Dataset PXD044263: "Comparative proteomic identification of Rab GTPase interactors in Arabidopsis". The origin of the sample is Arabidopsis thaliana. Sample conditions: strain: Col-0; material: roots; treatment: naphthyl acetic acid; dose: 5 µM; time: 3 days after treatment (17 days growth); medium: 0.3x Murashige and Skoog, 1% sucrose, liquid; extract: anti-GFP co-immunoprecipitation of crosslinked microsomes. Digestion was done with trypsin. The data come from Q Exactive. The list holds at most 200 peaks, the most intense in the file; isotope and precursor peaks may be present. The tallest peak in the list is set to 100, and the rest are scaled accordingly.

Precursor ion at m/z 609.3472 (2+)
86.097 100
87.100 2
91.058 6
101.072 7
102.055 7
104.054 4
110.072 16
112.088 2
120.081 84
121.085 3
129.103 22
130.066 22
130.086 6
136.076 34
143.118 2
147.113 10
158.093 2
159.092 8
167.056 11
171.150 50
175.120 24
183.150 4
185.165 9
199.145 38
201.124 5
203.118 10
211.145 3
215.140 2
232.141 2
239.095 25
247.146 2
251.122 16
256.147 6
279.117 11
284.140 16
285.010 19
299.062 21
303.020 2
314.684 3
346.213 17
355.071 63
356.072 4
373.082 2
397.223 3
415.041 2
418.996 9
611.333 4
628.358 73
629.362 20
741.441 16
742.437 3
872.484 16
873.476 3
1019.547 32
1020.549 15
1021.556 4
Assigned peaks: 86.097 -> imm. L/I | 87.100 -> imm. L/I+i | 104.054 -> imm. M | 112.088 -> imm. R-NH3 | 120.081 -> imm. F | 121.085 -> imm. F+i | 158.093 -> y1-NH3 | 159.092 -> imm. W | 171.150 -> a2 | 175.120 -> y1 | 183.150 -> internal-LP-CO | 199.145 -> b2 | 211.145 -> internal-LP | 232.141 -> y2 | 247.146 -> internal-VF | 251.122 -> internal-FM-CO | 256.147 -> internal-PW-CO | 279.117 -> internal-FM | 284.140 -> internal-PW | 314.684 -> y5^2 | 346.213 -> b3 | 397.223 -> internal-LPW | 611.333 -> y5-NH3 | 628.358 -> y5 | 629.362 -> y5+i | 741.441 -> y6 | 742.437 -> y6+i | 872.484 -> y7 | 873.476 -> b7 | 1019.547 -> y8 | 1020.549 -> y8+i | 1021.556 -> y8+2i
Leading candidate: VVFMLPWLGR (prob. 99%)
PTMs: none
Calculated monoisotopic mass: 1216.6791 Da
Cleavages seen: 7 of 9
Protein's organism: Arabidopsis thaliana
Precursor neutral mass: 1216.680 Da
Order not fixed by the main ion series: P6-W7